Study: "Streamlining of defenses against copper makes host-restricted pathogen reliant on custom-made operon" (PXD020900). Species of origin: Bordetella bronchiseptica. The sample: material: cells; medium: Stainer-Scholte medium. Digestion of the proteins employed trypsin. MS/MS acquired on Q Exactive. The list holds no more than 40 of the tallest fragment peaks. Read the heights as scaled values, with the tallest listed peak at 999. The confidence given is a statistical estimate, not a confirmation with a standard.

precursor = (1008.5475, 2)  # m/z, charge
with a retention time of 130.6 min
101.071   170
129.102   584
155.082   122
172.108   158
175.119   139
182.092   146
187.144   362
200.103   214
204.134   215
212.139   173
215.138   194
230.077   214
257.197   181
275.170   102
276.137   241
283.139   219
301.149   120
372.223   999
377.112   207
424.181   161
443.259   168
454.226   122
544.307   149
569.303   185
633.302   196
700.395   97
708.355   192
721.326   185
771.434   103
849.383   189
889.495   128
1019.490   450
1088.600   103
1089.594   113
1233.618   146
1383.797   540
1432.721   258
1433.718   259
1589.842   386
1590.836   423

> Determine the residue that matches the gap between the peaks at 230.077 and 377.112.
Peak-to-peak difference 147.035; matches methionine (M) with oxidation, residue mass 147.035.

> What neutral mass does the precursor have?
2015.080 Da, i.e. (m/z − 1.00728) × 2.

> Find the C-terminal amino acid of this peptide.
Lysine, symbol K.

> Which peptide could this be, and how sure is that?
{"DNM[Oxidation]KKPVVGFIAGVTAPAGK": 0.99}

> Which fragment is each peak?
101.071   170 [unknown]
129.102   584 [y1-H2O]
155.082   122 [unknown]
172.108   158 [unknown]
175.119   139 [unknown]
182.092   146 [unknown]
187.144   362 [unknown]
200.103   214 [unknown]
204.134   215 [y2]
212.139   173 [unknown]
215.138   194 [unknown]
230.077   214 [b2]
257.197   181 [unknown]
275.170   102 [y3]
276.137   241 [unknown]
283.139   219 [unknown]
301.149   120 [unknown]
372.223   999 [y4]
377.112   207 [b3]
424.181   161 [unknown]
443.259   168 [y5]
454.226   122 [unknown]
544.307   149 [y6]
569.303   185 [b5-CH4SO]
633.302   196 [b5]
700.395   97 [y8]
708.355   192 [unknown]
721.326   185 [unknown]
771.434   103 [y9]
849.383   189 [unknown]
889.495   128 [unknown]
1019.490   450 [unknown]
1088.600   103 [y12]
1089.594   113 [y12 iso1]
1233.618   146 [unknown]
1383.797   540 [y15]
1432.721   258 [unknown]
1433.718   259 [unknown]
1589.842   386 [unknown]
1590.836   423 [unknown]

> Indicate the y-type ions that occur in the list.
y2, y3, y4, y5, y6, y8, y9, y12 and y15.

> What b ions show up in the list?
b2, b3 and b5.

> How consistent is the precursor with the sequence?
m/z (calc) = 1008.5510; error = -3.4 ppm.

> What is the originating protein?
Succinate--CoA ligase [ADP-forming] subunit alpha (sucD, A0ABR4RC28), residues 229 to 248.